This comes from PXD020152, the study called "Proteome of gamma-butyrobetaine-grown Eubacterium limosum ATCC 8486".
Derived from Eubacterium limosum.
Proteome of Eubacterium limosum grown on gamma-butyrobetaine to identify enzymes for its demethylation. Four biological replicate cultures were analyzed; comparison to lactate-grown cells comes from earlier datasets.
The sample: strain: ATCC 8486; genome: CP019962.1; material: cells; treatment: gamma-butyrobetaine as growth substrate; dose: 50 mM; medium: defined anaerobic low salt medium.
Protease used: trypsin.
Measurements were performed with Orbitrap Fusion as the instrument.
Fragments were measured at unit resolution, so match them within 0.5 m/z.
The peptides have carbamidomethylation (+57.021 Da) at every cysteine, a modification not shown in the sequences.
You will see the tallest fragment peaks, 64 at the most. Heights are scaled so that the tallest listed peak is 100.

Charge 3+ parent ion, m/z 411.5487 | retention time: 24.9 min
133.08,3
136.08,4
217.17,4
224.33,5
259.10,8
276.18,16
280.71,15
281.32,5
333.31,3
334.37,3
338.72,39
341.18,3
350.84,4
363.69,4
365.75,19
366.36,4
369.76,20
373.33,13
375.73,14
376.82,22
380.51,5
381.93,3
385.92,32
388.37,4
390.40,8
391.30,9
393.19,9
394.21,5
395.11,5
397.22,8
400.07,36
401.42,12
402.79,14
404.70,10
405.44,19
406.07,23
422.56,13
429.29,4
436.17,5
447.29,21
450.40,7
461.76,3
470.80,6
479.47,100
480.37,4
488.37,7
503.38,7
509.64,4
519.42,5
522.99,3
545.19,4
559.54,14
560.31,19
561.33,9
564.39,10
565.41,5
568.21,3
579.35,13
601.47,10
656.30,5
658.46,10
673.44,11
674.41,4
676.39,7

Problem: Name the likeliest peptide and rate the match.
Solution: DCNLGLLDGKK (confidence 99%)

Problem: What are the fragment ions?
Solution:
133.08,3 [none]
136.08,4 [none]
217.17,4 [none]
224.33,5 [none]
259.10,8 [none]
276.18,16 [b2]
280.71,15 [y5 2+ or b5 2+]
281.32,5 [none]
333.31,3 [none]
334.37,3 [none]
338.72,39 [none]
341.18,3 [none]
350.84,4 [none]
363.69,4 [none]
365.75,19 [y7 2+]
366.36,4 [none]
369.76,20 [none]
373.33,13 [none]
375.73,14 [none]
376.82,22 [none]
380.51,5 [none]
381.93,3 [none]
385.92,32 [none]
388.37,4 [none]
390.40,8 [none]
391.30,9 [none]
393.19,9 [none]
394.21,5 [none]
395.11,5 [none]
397.22,8 [none]
400.07,36 [none]
401.42,12 [none]
402.79,14 [none]
404.70,10 [none]
405.44,19 [none]
406.07,23 [none]
422.56,13 [y8 2+]
429.29,4 [y4-H2O]
436.17,5 [none]
447.29,21 [y4]
450.40,7 [none]
461.76,3 [none]
470.80,6 [none]
479.47,100 [y9 2+]
480.37,4 [none]
488.37,7 [none]
503.38,7 [b4]
509.64,4 [none]
519.42,5 [none]
522.99,3 [none]
545.19,4 [none]
559.54,14 [y10 2+]
560.31,19 [b5 or y5]
561.33,9 [none]
564.39,10 [none]
565.41,5 [none]
568.21,3 [none]
579.35,13 [none]
601.47,10 [none]
656.30,5 [none]
658.46,10 [none]
673.44,11 [y6 or b6]
674.41,4 [none]
676.39,7 [none]

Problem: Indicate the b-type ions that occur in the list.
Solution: b2 and b4.

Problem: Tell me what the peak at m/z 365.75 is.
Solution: The m/z 365.75 peak is y7 2+, meaning the last 7 residues (GLLDGKK), charge 2+.

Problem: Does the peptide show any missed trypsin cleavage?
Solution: The chain stayed uncut after K10, which makes 1.